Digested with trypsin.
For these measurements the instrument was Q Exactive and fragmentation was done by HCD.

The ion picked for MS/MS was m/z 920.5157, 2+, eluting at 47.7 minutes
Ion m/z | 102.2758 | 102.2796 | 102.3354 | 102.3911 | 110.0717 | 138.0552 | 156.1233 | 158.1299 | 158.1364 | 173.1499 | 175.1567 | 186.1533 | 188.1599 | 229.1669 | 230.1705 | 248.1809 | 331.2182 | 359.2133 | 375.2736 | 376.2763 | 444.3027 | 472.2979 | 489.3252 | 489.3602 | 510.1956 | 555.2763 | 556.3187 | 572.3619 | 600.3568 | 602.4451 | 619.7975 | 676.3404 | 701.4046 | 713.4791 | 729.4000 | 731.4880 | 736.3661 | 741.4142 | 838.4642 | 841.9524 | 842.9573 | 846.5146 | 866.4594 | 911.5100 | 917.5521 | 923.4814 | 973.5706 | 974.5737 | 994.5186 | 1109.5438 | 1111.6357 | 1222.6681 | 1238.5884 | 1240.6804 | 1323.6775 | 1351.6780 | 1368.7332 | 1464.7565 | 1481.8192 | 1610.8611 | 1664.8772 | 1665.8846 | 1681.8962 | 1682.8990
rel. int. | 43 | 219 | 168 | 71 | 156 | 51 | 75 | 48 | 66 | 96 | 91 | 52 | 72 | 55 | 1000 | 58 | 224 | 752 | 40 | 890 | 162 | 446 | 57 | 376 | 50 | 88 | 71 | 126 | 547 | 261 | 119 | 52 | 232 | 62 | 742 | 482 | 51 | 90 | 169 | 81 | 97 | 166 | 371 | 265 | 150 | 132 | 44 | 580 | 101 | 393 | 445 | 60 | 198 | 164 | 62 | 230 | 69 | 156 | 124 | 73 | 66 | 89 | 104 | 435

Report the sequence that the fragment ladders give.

The precursor, m/z 920.5157 with charge state 2+, has neutral mass 1839.017 Da.

With water plus a proton (19.018) as the starting point, the y ladder from the C-terminus reads:
y1 376.2763: +357.2585 = K(+229.16)
y2 489.3602: +113.0839 = L/I
y3 602.4451: +113.0849 = L/I
y4 731.4880: +129.0429 = E
y5 846.5146: +115.0266 = D
y6 917.5521: +71.0375 = A
y7 974.5737: +57.0216 = G
y8 1111.6357: +137.0620 = H
y9 1240.6804: +129.0447 = E
y10 1368.7332: +128.0528 = Q
y11 1481.8192: +113.0860 = L/I
Spacing between the final y ion and MH+: 358.20 = E with the terminal +229.16

b-ion ladder, read starting at the N-terminus, from a single proton (1.007):
b1 359.2133: +358.2060 = E with the terminal +229.16
b2 472.2979: +113.0846 = L/I
b3 600.3568: +128.0589 = Q
b4 729.4000: +129.0432 = E
b5 866.4594: +137.0594 = H
b6 923.4814: +57.0220 = G
b7 994.5186: +71.0372 = A
b8 1109.5438: +115.0252 = D
b9 1238.5884: +129.0446 = E
b10 1351.6780: +113.0896 = L/I
b11 1464.7565: +113.0785 = L/I
Beyond the last b ion, up to the whole peptide (MH+, less water): 357.26 = K(+229.16)

[+229.1629]-ELQEHGADELLK[+229.1629] is the matched peptide, and its calculated mass is 1839.014 Da. The steps do not tell L from I, so the letters chosen there are not shown by the ladders.

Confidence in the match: confident, 99%
Matched peaks: 110.0717 imm H | 230.1705 cleaved tag | 331.2182 a1 | 359.2133 b1 | 376.2763 y1 | 444.3027 a2 | 472.2979 b2 | 489.3602 y2 | 555.2763 b8(2+) | 556.3187 y8(2+) | 572.3619 a3 | 600.3568 b3 | 602.4451 y3 | 619.7975 b9(2+) | 676.3404 b10(2+) | 701.4046 a4 | 713.4791 y4-H2O | 729.4000 b4 | 731.4880 y4 | 741.4142 y11(2+) | 838.4642 a5 | 846.5146 y5 | 866.4594 b5 | 911.5100 precursor-H2O(2+) | 917.5521 y6 | 923.4814 b6 | 974.5737 y7 | 994.5186 b7 | 1109.5438 b8 | 1111.6357 y8 | 1222.6681 y9-H2O | 1238.5884 b9 | 1240.6804 y9 | 1323.6775 a10 | 1351.6780 b10 | 1368.7332 y10 | 1464.7565 b11 | 1481.8192 y11